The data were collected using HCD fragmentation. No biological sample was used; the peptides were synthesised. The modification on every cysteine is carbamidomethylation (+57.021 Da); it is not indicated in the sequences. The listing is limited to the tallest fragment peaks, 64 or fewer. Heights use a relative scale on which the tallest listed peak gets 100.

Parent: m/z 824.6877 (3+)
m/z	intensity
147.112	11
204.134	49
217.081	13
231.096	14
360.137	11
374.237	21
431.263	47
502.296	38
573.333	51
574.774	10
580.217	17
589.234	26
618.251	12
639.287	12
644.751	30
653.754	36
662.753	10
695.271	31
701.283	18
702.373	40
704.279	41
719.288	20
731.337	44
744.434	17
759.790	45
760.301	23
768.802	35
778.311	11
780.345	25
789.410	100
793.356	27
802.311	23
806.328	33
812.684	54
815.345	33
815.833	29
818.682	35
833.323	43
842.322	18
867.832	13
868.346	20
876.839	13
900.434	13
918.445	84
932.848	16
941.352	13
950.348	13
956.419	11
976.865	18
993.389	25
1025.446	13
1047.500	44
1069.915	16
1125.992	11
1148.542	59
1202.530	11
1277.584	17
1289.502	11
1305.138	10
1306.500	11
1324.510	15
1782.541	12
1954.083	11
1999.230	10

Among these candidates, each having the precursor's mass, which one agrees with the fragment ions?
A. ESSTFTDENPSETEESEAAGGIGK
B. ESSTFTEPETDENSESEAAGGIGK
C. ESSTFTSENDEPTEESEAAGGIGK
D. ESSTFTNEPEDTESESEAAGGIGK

ESSTFTDENPSETEESEAAGGIGK, listed as A. Counting the matched b and y ions gives 17 for A, 10 for B, 14 for C and 10 for D.

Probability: 99%
Marked peaks: 147.11: y_1; 204.13: y_2; 374.24: y_4; 431.26: y_5; 502.30: y_6; 573.33: y_7; 702.37: y_8; 789.41: y_9; 918.45: y_10; 1047.50: y_11; 1148.54: y_12; 574.77: y_12++; 1277.58: y_13; 639.29: y_13++; 731.34: y_15++; 217.08: b_2; 1324.51: b_12; 900.43: y_10-H2O; 1025.45: y_20-H2O++; 993.39: b_9-H2O; 1306.50: b_12-H2O; 818.68: prec-H2O+++; 231.10: internal ET; 360.14: internal ETE